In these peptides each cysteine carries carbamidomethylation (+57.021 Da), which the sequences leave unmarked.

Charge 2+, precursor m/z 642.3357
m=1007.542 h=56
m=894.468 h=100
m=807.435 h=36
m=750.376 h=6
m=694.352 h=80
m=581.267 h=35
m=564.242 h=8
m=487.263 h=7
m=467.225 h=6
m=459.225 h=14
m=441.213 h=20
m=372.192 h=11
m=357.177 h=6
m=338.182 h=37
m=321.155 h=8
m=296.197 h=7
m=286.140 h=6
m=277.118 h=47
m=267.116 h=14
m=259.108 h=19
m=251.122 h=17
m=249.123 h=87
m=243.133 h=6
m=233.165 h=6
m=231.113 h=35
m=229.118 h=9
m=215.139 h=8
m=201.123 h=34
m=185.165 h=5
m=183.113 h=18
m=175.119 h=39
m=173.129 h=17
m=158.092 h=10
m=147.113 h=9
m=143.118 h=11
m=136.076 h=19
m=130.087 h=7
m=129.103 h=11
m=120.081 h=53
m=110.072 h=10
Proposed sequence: EFLSILNEYR 99%
Mods: none
Elemental formula: C59H90N14O18
Calculated mass: 1282.6558 Da
Share of listed intensity explained: 73%
Bond coverage: 8 of 9
Measured neutral mass: 1282.657 Da
Order taken from the database: E1-F2
Peak assignments: imm(F) 120.081; imm(Y) 136.076; y1-NH3 158.092; internal LS-CO 173.129; y1 175.119; internal LS-H2O 183.113; internal LS 201.123; a2 249.123; b2-H2O 259.108; b2 277.118; y2-NH3 321.155; y2 338.182; internal LNE 357.177; b3-H2O 372.192; b4-H2O 459.225; y3 467.225; y4-NH3 564.242; y4 581.267; y5 694.352; y6 807.435; y7 894.468

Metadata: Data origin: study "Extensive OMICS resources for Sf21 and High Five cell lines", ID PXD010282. Species listed for the study: Spodoptera frugiperda and Trichoplusia ni. Conditions of this sample: strain: Sf21; material: cells; extract: tryptic peptides, high pH reversed-phase prefractionated; method: MaxQuant Andromeda peak list, HCD FTMS. The digesting enzyme was trypsin. The peak lists were processed by MaxQuant, which moves fragments of known charge to their 1+ m/z.